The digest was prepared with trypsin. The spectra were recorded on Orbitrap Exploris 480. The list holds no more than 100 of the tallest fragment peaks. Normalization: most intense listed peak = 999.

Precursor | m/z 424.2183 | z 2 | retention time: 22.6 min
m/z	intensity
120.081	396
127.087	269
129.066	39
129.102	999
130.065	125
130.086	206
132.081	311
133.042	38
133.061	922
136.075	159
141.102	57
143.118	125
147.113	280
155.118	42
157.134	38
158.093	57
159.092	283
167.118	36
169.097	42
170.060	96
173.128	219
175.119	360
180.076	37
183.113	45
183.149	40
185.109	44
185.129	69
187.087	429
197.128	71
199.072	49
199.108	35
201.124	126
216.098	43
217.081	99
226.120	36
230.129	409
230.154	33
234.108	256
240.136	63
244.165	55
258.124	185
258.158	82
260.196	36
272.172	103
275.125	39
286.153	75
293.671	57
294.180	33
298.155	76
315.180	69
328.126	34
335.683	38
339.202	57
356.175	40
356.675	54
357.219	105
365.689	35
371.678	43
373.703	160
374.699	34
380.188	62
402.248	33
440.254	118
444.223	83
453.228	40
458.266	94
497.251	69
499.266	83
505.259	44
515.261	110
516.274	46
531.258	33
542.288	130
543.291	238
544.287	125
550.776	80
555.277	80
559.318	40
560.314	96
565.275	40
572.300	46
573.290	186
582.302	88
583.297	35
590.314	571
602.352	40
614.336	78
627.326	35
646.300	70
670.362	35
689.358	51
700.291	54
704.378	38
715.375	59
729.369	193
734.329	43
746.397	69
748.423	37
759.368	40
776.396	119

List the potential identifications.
{"AWKEVTN": "95%"}

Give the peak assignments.
133.06: y(1), 159.09: imm(W), 216.10: y(2)-H2O, 217.08: y(2)-NH3, 230.13: a(2), 234.11: y(2), 258.12: b(2), 380.19: y(6)-NH3(2+), 444.22: int(WKE), 497.25: b(4)-H2O, 515.26: b(4), 543.29: int(WKEV), 572.30: y(5)-H2O, 573.29: y(5)-NH3, 590.31: y(5), 614.34: b(5), 715.38: b(6), 759.37: y(6)-NH3, 776.40: y(6)

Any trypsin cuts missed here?
1, after K3.

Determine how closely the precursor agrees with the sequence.
Expected m/z 424.2191; deviation -1.8 ppm.